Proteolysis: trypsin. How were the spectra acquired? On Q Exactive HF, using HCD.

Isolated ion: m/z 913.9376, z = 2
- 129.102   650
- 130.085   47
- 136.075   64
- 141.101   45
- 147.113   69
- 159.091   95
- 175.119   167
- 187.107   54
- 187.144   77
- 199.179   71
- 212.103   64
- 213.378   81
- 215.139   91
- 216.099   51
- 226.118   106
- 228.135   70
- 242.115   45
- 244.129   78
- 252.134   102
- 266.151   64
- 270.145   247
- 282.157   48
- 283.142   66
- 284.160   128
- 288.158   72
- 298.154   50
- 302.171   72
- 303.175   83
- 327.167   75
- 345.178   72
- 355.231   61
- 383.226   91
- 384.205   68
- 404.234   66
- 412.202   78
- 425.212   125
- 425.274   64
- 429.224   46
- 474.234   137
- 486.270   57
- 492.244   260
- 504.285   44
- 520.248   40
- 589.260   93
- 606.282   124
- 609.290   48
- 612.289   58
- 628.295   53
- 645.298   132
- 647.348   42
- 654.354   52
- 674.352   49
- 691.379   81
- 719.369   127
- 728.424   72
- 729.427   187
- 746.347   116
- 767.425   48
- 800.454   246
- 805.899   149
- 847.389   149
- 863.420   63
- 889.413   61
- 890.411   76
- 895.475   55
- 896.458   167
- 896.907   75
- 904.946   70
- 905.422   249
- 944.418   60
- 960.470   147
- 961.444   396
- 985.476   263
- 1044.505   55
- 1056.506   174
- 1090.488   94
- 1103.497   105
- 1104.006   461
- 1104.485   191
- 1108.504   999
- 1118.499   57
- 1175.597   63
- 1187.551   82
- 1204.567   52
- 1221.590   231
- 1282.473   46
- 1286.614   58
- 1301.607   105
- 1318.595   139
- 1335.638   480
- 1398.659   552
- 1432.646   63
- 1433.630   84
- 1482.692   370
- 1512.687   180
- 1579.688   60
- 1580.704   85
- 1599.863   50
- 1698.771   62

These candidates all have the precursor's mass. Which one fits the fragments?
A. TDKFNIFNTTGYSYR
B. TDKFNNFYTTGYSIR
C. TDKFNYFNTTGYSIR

TDKFNIFNTTGYSYR (A).

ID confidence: 99%
Assignments: 175.119: y1, 425.212: y3, 645.298: y5, 746.347: y6, 847.389: y7, 961.444: y8, 1108.504: y9, 1221.590: y10, 1335.638: y11, 1482.692: y12, 805.899: y13++, 863.420: y14++, 345.178: b3, 492.244: b4, 606.282: b5, 719.369: b6, 944.418: y8-NH3, 1090.488: y9-H2O, 1204.567: y10-NH3, 1318.595: y11-NH3, 327.167: b3-H2O, 474.234: b4-H2O, 589.260: b5-NH3, 691.379: a6, 904.946: parent-H2O++, 905.422: parent-NH3++, 136.075: imm Y